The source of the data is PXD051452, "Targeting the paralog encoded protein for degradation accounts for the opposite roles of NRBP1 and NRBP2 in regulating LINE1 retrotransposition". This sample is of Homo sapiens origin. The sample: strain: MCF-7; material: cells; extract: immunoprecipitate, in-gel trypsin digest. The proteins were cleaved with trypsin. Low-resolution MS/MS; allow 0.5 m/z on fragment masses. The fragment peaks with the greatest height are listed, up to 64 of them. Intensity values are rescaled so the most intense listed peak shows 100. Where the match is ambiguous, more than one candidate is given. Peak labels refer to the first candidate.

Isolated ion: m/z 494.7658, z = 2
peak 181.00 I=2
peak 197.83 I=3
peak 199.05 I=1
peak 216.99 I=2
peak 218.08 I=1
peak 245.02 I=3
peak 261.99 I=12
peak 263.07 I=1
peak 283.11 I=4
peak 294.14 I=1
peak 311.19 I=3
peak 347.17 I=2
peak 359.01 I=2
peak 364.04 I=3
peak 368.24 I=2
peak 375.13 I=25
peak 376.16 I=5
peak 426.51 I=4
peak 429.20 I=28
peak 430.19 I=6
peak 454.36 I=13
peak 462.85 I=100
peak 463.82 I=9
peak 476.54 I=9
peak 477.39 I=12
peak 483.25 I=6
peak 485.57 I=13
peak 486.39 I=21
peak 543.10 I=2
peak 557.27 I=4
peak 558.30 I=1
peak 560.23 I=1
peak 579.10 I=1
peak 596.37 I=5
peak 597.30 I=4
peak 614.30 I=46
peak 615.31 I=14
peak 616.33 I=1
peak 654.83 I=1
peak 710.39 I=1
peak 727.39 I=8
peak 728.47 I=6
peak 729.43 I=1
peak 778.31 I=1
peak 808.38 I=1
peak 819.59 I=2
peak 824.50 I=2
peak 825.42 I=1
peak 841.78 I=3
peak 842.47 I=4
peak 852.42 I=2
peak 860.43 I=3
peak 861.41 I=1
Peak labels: b2-NH3 at 245.02, b2 at 261.99, b3 at 375.13, b3 isotope at 376.16, y4 at 429.20, y4 isotope at 430.19, precursor-H2O 2+ at 485.57, y5 at 557.27, y5 isotope at 558.30, y6-H2O at 596.37, y6 at 614.30, y6 isotope at 615.31, y7 at 727.39, b8 at 842.47
Suggested sequence: M[+15.9949]NIGKPNAK [0.99]
Modified residues: oxidation on M1
Chemical formula: C41H73N13O13S
Precursor error: -0.1 ppm
Protein: E1A-binding protein p400 (EP400, Q96L91)
Species: Homo sapiens
Stretches of unproven order: M1-N2, P6-A8